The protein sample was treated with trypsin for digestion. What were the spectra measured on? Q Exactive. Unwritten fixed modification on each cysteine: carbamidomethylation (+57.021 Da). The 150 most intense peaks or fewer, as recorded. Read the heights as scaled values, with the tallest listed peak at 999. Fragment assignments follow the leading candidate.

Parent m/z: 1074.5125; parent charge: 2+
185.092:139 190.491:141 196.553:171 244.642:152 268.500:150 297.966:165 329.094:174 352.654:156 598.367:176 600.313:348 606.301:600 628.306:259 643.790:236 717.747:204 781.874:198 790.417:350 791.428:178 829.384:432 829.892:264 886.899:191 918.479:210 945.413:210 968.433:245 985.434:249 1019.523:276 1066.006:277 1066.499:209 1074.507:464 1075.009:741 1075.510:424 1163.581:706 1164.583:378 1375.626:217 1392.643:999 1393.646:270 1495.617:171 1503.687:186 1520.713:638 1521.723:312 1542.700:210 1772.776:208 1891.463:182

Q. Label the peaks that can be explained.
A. 1392.643 y13, 1075.009 p++ iso1, 1163.581 y11, 1520.713 y14, 606.301 y5, 1074.507 p++, 829.384 y15++, 1075.510 p++ iso2, 1164.583 y11 iso1, 790.417 y7, 600.313 a5, 1521.723 y14 iso1, 1066.006 p-NH3++, 1019.523 y9, 1393.646 y13 iso1, 829.892 y15++ iso1, 628.306 b5, 985.434 b8, 968.433 y17++, 1375.626 y13-NH3, 918.479 y8, 1542.700 b14, 1066.499 p-NH3++ iso1, 1772.776 y16, 886.899 y16++, 1503.687 y14-NH3

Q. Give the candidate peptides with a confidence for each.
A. LVYDHQNDGSTQALGTCLR [very high, 99%]

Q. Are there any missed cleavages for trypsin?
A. There are none.

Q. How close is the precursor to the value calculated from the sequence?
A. From the calculated m/z, 1074.5106, an error of +1.8 ppm follows.

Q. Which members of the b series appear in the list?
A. b5, b8 and b14.